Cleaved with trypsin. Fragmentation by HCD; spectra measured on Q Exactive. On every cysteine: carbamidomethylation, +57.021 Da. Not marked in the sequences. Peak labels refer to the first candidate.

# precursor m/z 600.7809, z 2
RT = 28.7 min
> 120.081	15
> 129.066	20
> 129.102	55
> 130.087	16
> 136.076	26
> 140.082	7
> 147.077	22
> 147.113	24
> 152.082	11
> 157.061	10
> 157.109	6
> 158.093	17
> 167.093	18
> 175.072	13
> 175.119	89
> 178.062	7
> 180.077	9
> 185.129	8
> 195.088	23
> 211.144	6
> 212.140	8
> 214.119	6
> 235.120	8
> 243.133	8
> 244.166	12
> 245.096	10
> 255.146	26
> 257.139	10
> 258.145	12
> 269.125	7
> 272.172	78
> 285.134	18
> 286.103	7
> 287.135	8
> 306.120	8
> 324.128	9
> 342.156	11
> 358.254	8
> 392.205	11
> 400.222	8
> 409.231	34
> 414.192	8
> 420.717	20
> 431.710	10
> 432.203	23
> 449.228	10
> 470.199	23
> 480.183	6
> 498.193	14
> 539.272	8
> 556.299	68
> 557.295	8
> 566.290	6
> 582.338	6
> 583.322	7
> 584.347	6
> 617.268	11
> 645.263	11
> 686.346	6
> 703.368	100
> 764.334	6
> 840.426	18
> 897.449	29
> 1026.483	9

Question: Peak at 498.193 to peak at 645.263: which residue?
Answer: Between the peaks lies a gap of 147.070, matching phenylalanine (F), for which the residue mass is 147.068.

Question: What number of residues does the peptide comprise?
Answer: The peptide has 10 residues.

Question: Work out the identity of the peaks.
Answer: {"175.12": "y1", "272.17": "y2", "409.23": "y3", "556.30": "y4", "703.37": "y5", "840.43": "y6", "420.72": "y6^2", "897.45": "y7", "449.23": "y7^2", "1026.48": "y8", "175.07": "b2", "498.19": "b5", "645.26": "b6", "157.11": "y1-H2O", "158.09": "y1-NH3", "255.15": "y2-NH3", "392.21": "y3-NH3", "539.27": "y4-NH3", "686.35": "y5-NH3", "157.06": "b2-H2O", "286.10": "b3-H2O", "480.18": "b5-H2O", "147.08": "a2", "470.20": "a5", "617.27": "a6", "167.09": "internal-GH-CO", "195.09": "internal-GH", "235.12": "internal-HP", "257.14": "internal-HF-CO", "285.13": "internal-HF", "306.12": "internal-EGH-H2O", "324.13": "internal-EGH", "342.16": "internal-GHF", "432.20": "internal-HFF", "120.08": "imm F"}

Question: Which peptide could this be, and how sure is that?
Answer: SSEGHFFHPR
Est. probability: 99%

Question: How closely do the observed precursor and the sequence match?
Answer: Against the calculated m/z of 600.7809, the error is 0.0 ppm.

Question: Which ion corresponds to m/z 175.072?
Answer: m/z 175.072 is identified as b2, representing the first 2 residues (SS), charge 1+.